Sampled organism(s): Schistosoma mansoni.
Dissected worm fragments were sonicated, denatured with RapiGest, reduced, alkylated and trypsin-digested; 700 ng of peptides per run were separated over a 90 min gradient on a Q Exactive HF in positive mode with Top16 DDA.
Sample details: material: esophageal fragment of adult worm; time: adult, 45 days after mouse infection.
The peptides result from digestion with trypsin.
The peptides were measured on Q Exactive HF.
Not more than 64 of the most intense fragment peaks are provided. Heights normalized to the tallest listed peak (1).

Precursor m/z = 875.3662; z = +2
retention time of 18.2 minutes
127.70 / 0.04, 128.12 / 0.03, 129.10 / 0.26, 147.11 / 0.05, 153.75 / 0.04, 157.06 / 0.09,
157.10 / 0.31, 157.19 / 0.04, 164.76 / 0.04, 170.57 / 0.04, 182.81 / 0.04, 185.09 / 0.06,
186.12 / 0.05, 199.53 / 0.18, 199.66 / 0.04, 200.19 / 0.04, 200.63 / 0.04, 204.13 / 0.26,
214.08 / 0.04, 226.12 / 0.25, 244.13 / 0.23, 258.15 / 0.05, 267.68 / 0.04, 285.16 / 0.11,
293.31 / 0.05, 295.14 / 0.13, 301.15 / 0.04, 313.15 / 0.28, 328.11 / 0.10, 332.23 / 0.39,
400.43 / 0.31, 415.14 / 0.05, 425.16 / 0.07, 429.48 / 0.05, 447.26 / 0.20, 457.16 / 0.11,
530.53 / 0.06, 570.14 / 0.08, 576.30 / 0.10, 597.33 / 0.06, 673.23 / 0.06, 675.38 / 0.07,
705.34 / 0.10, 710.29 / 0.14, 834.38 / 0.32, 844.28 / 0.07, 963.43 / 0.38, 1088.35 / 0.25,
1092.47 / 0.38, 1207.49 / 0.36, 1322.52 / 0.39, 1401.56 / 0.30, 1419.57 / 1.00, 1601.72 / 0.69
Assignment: VGSSPDDEEEEEDKGK
P(correct): 99%
Other contenders: none found
Monoisotopic mass: 1748.7224 Da
Precursor error: -2.6 ppm
Explained intensity: 68%
Bonds covered: 14 of 15
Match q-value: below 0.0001
Protein's organism: Schistosoma mansoni
Measured neutral mass: 1748.718 Da
Order not shown by the fragments: V1-G2
Peaks accounted for:
127.70 / 0.04 = unassigned, 128.12 / 0.03 = unassigned, 129.10 / 0.26 = a_2, 147.11 / 0.05 = y_1, 153.75 / 0.04 = unassigned, 157.06 / 0.09 = unassigned,
157.10 / 0.31 = b_2, 157.19 / 0.04 = unassigned, 164.76 / 0.04 = unassigned, 170.57 / 0.04 = unassigned, 182.81 / 0.04 = unassigned, 185.09 / 0.06 = SP internal,
186.12 / 0.05 = y_2-18, 199.53 / 0.18 = unassigned, 199.66 / 0.04 = unassigned, 200.19 / 0.04 = unassigned, 200.63 / 0.04 = unassigned, 204.13 / 0.26 = y_2,
214.08 / 0.04 = unassigned, 226.12 / 0.25 = b_3-18, 244.13 / 0.23 = b_3, 258.15 / 0.05 = unassigned, 267.68 / 0.04 = unassigned, 285.16 / 0.11 = unassigned,
293.31 / 0.05 = unassigned, 295.14 / 0.13 = unassigned, 301.15 / 0.04 = DKG internal, 313.15 / 0.28 = b_4-18, 328.11 / 0.10 = PDD internal, 332.23 / 0.39 = y_3,
400.43 / 0.31 = unassigned, 415.14 / 0.05 = SPDD internal, 425.16 / 0.07 = unassigned, 429.48 / 0.05 = unassigned, 447.26 / 0.20 = y_4, 457.16 / 0.11 = PDDE internal,
530.53 / 0.06 = unassigned, 570.14 / 0.08 = unassigned, 576.30 / 0.10 = y_5, 597.33 / 0.06 = unassigned, 673.23 / 0.06 = unassigned, 675.38 / 0.07 = unassigned,
705.34 / 0.10 = y_6, 710.29 / 0.14 = y_12^2+, 834.38 / 0.32 = y_7, 844.28 / 0.07 = unassigned, 963.43 / 0.38 = y_8, 1088.35 / 0.25 = unassigned,
1092.47 / 0.38 = y_9, 1207.49 / 0.36 = y_10, 1322.52 / 0.39 = y_11, 1401.56 / 0.30 = y_12-18, 1419.57 / 1.00 = y_12, 1601.72 / 0.69 = unassigned